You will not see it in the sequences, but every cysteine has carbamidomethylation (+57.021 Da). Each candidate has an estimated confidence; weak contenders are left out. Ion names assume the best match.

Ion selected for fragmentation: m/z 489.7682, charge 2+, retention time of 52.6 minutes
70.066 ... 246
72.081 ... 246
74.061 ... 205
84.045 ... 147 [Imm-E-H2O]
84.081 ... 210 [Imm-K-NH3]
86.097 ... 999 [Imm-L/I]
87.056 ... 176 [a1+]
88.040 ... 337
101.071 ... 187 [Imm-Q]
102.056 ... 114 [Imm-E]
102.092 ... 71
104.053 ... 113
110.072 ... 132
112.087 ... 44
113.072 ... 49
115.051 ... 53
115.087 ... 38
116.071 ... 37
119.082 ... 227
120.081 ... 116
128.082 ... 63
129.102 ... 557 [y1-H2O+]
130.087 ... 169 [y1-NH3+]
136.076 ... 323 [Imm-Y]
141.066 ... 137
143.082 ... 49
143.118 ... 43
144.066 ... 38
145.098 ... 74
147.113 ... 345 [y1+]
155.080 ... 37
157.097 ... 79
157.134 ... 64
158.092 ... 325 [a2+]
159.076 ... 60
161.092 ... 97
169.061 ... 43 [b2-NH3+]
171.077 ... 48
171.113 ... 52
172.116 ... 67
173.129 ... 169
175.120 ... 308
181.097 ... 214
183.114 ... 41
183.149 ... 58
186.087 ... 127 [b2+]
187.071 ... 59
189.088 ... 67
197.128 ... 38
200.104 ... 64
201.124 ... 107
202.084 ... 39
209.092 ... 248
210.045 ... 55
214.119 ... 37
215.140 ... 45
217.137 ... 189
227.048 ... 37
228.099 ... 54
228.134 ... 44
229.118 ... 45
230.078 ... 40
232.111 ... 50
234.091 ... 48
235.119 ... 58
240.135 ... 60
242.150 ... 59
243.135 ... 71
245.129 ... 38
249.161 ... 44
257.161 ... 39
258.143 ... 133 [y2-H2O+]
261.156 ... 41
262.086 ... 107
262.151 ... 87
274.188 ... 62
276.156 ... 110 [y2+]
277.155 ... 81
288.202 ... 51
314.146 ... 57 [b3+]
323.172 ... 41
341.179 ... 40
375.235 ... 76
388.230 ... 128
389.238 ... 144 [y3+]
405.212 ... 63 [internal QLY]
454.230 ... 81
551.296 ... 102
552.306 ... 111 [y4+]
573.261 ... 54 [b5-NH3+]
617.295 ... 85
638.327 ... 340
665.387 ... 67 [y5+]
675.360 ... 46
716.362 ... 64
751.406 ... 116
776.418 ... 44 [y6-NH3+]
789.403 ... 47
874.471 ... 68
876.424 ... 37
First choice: NAQLYIEK
Estimated probability: 99%
Formula: C44H71N11O14; Precursor error: +3.7 ppm; Share of listed intensity explained: 39%; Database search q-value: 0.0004; Source protein: E3 ubiquitin-protein ligase bre-1 (rfp-1, P34537); Measured neutral mass: 977.522 Da; Order taken from the database: N1-A2

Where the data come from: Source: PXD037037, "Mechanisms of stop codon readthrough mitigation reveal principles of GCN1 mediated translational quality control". Species listed for the study: Caenorhabditis elegans and Homo sapiens. Digest: trypsin. Spectra were recorded on Q Exactive HF using HCD fragmentation.